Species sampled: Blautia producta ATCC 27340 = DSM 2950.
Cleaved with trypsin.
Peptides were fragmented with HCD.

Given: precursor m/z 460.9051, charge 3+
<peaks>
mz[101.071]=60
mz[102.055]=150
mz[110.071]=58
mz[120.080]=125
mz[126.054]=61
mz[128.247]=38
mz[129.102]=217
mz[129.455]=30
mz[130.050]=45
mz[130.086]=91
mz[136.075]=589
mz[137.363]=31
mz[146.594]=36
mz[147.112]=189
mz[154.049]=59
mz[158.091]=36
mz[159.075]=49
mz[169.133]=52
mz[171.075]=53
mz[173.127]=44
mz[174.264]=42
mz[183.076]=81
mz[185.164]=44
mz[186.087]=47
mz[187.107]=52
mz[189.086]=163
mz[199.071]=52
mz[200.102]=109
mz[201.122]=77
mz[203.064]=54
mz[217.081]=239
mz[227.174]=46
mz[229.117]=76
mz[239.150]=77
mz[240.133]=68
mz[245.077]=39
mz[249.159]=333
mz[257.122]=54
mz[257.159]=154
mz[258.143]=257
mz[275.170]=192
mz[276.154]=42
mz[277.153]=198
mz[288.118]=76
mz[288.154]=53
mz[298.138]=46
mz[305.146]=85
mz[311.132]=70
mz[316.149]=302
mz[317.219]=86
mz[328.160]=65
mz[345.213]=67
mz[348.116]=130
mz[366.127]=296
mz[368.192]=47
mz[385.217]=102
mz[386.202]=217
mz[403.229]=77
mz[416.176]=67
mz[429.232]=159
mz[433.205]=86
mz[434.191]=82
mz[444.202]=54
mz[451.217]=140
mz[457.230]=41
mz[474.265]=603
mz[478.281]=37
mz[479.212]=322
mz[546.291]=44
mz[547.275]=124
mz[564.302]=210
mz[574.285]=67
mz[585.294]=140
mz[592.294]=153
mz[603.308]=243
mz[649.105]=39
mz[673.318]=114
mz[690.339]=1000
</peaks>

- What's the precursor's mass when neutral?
  Neutral mass = 3 × (m/z − 1.00728) = 1379.693 Da.

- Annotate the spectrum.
  147.112 [y1 +K], 275.170 [y2 +Q], 403.229 [y3 +Q], 474.265 [y4 +A], 603.308 [y5 +E], 690.339 [y6 +S], 277.153 [b2 +LY], 479.212 [b4 +SD], 592.294 [b5 +L], 129.102 [y1-H2O], 130.086 [y1-NH3], 257.159 [y2-H2O], 258.143 [y2-NH3], 385.217 [y3-H2O], 386.202 [y3-NH3], 585.294 [y5-H2O], 673.318 [y6-NH3], 574.285 [b5-H2O], 249.159 [a2], 451.217 [a4], 564.302 [a5], 187.107 [VS internal], 189.086 [SE-CO internal], 199.071 [SE-H2O internal], 200.102 [AQ internal], 201.122 [DL-CO internal], 203.064 [SD internal], 217.081 [SE internal], 229.117 [DL internal], 257.122 [QQ internal], 288.118 [SEA internal], 298.138 [SDL-H2O internal], 316.149 [SDL internal], 328.160 [AQQ internal], 348.116 [YSD-H2O internal], 366.127 [YSD internal], 416.176 [SEAQ internal], 429.232 [LVSE internal], 101.071 [imm Q], 102.055 [imm E], 136.075 [imm Y]

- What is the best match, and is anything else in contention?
  LYSDLVSEAQQK (very strong)

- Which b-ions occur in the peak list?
  b2, b4 and b5.

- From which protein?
  ATPase (GXM18_12065, A0ABX6J7V3), residues 41 to 52.

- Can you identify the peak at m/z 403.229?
  That's y3 at m/z 403.229, in other words the last 3 residues (QQK), charge 1+.

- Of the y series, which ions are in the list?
  y1, y2, y3, y4, y5 and y6.